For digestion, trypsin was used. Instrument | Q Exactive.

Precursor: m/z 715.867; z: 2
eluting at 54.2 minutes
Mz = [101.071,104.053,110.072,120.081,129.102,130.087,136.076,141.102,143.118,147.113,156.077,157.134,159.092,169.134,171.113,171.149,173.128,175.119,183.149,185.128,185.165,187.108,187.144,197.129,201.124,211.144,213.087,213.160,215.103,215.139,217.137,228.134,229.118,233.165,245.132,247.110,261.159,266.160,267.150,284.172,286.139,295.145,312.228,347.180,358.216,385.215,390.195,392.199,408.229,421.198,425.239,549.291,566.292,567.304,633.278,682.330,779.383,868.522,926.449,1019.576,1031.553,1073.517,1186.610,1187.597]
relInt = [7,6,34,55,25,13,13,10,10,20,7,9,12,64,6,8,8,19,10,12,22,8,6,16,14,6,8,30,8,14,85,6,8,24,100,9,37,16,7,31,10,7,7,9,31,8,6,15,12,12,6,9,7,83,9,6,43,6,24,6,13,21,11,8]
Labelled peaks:
y1: 147.113
y2: 284.172
y4: 567.304
y5: 682.330
y6: 779.383
y6 2+: 390.195
y7: 926.449
y8: 1073.517
y9: 1186.610
b2: 245.132
b3: 358.216
y1-H2O: 129.102
y1-NH3: 130.087
y2-H2O: 266.160
y4-H2O: 549.291
a2: 217.137
int. PD: 213.087
int. LF-CO: 233.165
int. LF: 261.159
int. FF-CO: 267.150
int. FF: 295.145
int. MLF: 392.199
int. LFF: 408.229
int. PWH: 421.198
int. PDPWH: 633.278
Imm-M: 104.053
Imm-H: 110.072
Imm-F: 120.081
Imm-W: 159.092
Leading candidate: LMLFFPDPWHK
Est. probability: 0.99
Alternatives: none in contention
Modified residues: none
Chemical formula: C72H99N15O14S
Monoisotopic mass: 1429.7217 Da
Intensity explained: 65%
Cleavages seen: 8 of 10
Precursor neutral mass: 1429.719 Da
Order taken from the database: L1-M2, P8-W9